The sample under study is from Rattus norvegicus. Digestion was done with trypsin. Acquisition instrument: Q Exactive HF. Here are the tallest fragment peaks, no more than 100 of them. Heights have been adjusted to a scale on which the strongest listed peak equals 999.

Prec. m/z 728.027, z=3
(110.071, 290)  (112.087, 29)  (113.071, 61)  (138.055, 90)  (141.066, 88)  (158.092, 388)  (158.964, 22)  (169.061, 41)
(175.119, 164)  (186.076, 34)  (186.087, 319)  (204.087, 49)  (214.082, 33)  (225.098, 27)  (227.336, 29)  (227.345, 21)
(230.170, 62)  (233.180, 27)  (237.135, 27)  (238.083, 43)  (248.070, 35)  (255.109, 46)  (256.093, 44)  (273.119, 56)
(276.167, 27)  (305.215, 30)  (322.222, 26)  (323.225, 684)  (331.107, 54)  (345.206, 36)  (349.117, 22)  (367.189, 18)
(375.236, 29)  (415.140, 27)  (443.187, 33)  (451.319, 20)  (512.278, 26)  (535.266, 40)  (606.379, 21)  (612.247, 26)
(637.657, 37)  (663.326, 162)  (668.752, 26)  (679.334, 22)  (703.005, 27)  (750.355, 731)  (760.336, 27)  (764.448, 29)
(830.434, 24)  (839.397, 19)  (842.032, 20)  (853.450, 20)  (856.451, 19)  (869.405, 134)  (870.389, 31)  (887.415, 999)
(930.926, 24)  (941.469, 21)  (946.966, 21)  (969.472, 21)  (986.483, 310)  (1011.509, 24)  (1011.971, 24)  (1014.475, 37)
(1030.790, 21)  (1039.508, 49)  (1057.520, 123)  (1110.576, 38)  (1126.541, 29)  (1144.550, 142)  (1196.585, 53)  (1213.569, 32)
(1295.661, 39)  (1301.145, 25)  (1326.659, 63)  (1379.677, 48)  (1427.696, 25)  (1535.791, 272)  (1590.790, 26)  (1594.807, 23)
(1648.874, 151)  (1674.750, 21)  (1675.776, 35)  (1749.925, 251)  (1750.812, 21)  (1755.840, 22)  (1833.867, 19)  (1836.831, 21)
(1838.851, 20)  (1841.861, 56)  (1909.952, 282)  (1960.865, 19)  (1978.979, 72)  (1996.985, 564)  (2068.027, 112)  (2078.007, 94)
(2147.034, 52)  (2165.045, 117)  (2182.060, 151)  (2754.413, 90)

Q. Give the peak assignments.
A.
- 175.12: y1
- 276.17: y2
- 375.24: y3
- 535.27: y4
- 663.33: y5
- 750.36: y6
- 887.42: y7
- 986.48: y8
- 1057.52: y9
- 1144.55: y10
- 1196.59: b9
- 1295.66: b10
- 158.09: y1-NH3
- 869.41: y7-H2O
- 870.39: y7-NH3
- 1039.51: y9-H2O
- 1126.54: y10-H2O
- 1213.57: y11-H2O
- 1326.66: y12-H2O
- 1427.70: y13-H2O
- 2182.06: precursor
- 225.10: int(HS)
- 237.14: int(VH)
- 248.07: int(SC(cam))
- 331.11: int(SC(cam)T-H2O)
- 349.12: int(SC(cam)T)
- 110.07: imm H
- 112.09: imm R-NH3
- 305.22: intact tag

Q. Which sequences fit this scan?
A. (tmtpro)-NASC(cam)TLSSAVHSQC(cam)VTR
Confidence: 99%
Close rivals: nothing close